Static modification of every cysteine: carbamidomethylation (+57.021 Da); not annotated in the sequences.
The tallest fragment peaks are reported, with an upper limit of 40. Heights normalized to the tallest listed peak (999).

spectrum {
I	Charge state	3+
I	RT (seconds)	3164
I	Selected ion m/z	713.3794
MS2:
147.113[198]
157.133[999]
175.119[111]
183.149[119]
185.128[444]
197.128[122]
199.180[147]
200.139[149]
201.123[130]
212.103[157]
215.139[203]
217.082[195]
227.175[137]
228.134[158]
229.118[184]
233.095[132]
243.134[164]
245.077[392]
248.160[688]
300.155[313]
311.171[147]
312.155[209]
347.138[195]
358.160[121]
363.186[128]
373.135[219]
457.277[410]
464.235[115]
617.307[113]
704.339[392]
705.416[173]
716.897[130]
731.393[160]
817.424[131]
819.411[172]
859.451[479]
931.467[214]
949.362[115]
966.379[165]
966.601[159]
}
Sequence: LADQPVDLLEINISCPNVK
How sure: very likely
Other contenders: -
Chemical formula: C93H156N24O31S | Cleavages seen: 8 of 18 | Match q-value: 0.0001 | Protein's organism: Roseburia intestinalis | Measured neutral mass: 2137.116 Da | Residues the ladder does not order: L1-A2, Q4-I11, P16-V18
Matched peaks:
  147.113 y1
  157.133 a2
  185.128 b2
  300.155 b3
  311.171 internal-PNV
  312.155 internal-PVD
  457.277 y4
  617.307 y5
  704.339 y6
  817.424 y7
  931.467 y8

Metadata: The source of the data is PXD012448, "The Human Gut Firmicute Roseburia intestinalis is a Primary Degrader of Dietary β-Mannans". The biological material was derived from Roseburia intestinalis L1-82. Experimental condition: strain: L1-82; genome: PRJNA30005; medium: YCFA with 0.5% glucose; time: mid-exponential phase. The protein sample was treated with trypsin for digestion. Precursors were fragmented using HCD; instrument: Q Exactive.